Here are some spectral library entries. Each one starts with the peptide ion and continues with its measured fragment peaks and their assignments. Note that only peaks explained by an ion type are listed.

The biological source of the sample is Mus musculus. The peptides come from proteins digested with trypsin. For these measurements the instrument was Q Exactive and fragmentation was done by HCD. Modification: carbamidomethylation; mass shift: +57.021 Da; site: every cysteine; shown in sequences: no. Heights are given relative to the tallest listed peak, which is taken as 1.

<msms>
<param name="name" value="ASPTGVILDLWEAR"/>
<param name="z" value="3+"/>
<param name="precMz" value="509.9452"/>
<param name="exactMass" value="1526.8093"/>
<mz_values>131.082 159.077 159.092 175.119 199.108 201.123 229.118 246.156 256.131 355.198 375.198 468.284 495.256 513.266 561.278 674.361 789.385 902.471</mz_values>
<intensity_values>0.14 0.14 0.39 0.31 0.13 0.11 0.11 0.42 0.09 0.36 0.46 0.12 0.12 0.33 1.00 0.37 0.51 0.14</intensity_values>
<annotation>"a2" "b2" "imm W" "y1" "internal PT" "internal LD-CO" "internal LD" "y2" "b3" "internal PTGV" "y3" "internal PTGVI" "b6-H2O" "b6" "y4" "y5" "y6" "y7"</annotation>
</msms>
Est. probability: 99%

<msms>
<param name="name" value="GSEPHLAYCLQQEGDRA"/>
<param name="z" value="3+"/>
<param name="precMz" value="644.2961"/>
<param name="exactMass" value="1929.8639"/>
<mz_values>136.076 418.204 508.219 547.248 658.279 675.304 692.336 786.336 803.364 855.402 1015.435</mz_values>
<intensity_values>0.51 0.53 0.19 0.68 0.23 1.00 0.38 0.52 0.52 0.39 0.48</intensity_values>
<annotation>"imm Y" "y4" "b5" "y5" "y6-NH3" "y6" "b7" "y7-NH3" "y7" "b8" "b9"</annotation>
</msms>
Est. probability: 99%

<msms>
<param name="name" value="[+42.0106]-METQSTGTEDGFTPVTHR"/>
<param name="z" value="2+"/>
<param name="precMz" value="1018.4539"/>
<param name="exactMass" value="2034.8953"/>
<mz_values>175.119 303.101 404.151 413.222 609.348 709.341 710.397 759.293 914.486 1009.951 1029.505 1316.626 1417.662 1504.716</mz_values>
<intensity_values>0.18 0.27 0.24 0.36 1.00 0.19 0.22 0.19 0.62 0.28 0.56 0.81 0.20 0.57</intensity_values>
<annotation>"y1" "b2" "b3" "y3" "y5" "y13 2+" "y6" "b7-H2O" "y8" "parent-NH3 2+" "y9" "y12" "y13" "y14"</annotation>
</msms>
Est. probability: 99%

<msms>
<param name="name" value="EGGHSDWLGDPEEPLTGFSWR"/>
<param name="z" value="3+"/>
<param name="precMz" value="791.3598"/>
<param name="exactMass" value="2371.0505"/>
<mz_values>175.119 183.149 199.108 211.145 227.103 356.145 473.252 482.256 565.199 576.233 595.294 652.320 659.824 751.281 753.367 769.296 866.450 882.374 963.502 1036.412 1054.427 1092.544 1093.547 1318.649 1409.568</mz_values>
<intensity_values>0.14 0.14 0.13 0.07 0.31 0.33 0.07 0.12 0.06 0.06 0.05 0.33 0.07 0.05 0.36 0.06 0.13 0.16 1.00 0.17 0.54 0.12 0.13 0.07 0.15</intensity_values>
<annotation>"y1" "internal PL-CO" "internal PE-CO" "internal PL" "internal PE" "internal PEE" "y8-H2O 2+" "y8 2+" "b6-H2O" "b11 2+" "y4" "y5" "y11 2+" "b7-H2O" "y6" "b7" "y7" "b8" "y8" "b10-H2O" "b10" "y9" "y9 13C" "y11" "b13"</annotation>
</msms>
Est. probability: 99%

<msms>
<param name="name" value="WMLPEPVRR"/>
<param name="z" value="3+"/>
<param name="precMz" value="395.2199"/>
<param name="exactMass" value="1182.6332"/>
<mz_values>84.045 86.097 102.055 104.053 159.091 175.119 264.174 377.222 433.766 499.284 527.342</mz_values>
<intensity_values>0.04 1.00 0.05 0.10 0.19 0.16 0.10 0.32 0.10 0.11 0.05</intensity_values>
<annotation>"imm E-H2O" "imm L/I" "imm E" "imm M" "imm W" "y1" "y4 2+" "y6 2+" "y7 2+" "y8 2+" "y4"</annotation>
</msms>
Est. probability: 99%